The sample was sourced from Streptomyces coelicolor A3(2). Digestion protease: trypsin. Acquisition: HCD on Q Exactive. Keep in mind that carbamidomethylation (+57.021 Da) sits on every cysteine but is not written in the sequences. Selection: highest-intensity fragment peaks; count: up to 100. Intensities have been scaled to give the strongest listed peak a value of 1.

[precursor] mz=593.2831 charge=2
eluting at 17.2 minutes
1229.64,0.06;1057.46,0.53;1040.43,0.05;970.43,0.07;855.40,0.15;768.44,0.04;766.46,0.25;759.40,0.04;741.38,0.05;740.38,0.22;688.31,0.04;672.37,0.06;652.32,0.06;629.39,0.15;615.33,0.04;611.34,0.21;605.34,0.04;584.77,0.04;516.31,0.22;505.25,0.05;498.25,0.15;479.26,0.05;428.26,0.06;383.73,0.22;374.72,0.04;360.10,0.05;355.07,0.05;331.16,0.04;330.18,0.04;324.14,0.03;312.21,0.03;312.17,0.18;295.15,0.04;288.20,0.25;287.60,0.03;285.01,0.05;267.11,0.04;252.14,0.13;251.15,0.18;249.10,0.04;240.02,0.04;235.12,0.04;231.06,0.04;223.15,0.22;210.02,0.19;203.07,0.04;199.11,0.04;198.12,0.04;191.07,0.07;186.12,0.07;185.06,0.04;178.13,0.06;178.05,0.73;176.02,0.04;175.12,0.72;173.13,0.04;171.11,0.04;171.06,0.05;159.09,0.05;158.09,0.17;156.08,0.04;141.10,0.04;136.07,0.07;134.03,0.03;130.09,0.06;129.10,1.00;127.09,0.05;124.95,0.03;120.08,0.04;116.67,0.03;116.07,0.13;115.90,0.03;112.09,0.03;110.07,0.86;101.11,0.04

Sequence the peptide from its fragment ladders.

The precursor ion at m/z 593.2831 carries charge 2+, so its neutral mass is 1184.552 Da.

Starting from water plus a proton (19.018), the y series reads from the C-terminus:
y1 175.12: +156.10 = R
y2 312.17: +137.05 = H
y3 498.25: +186.08 = W
y4 611.34: +113.09 = L/I
y5 740.38: +129.04 = E
y6 855.40: +115.02 = D
y7 970.43: +115.03 = D
y8 1057.46: +87.03 = S
From the last y ion to the whole peptide (MH+): 128.10 = K

b ladder as read from the N-terminus, with a proton (1.007) as the base:
b? 331.16: +330.15 = an unassigned stretch
b? 688.31: +357.15 = an unassigned stretch
Mass difference, last b ion to MH+ minus H2O: 479.24 = an unassigned stretch

The matched sequence, KSDDELWHR, has a theoretical mass of 1184.557 Da. These steps cannot tell L from I.

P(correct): 0.99
Fragment matches: 110.07: imm(H), 175.12: y1, 1057.46: y8, 740.38: y5, 611.34: y4, 312.17: y2, 158.09: y1-NH3, 855.40: y6, 498.25: y3, 970.43: y7, 159.09: imm(W), 1040.43: y8-NH3, 360.10: internal DDE, 584.77: parent-NH3++, 295.15: y2-NH3, 331.16: b3, 199.11: b2-NH3, 688.31: b6, 101.11: a1, 198.12: b2-H2O, 112.09: imm(R-NH3)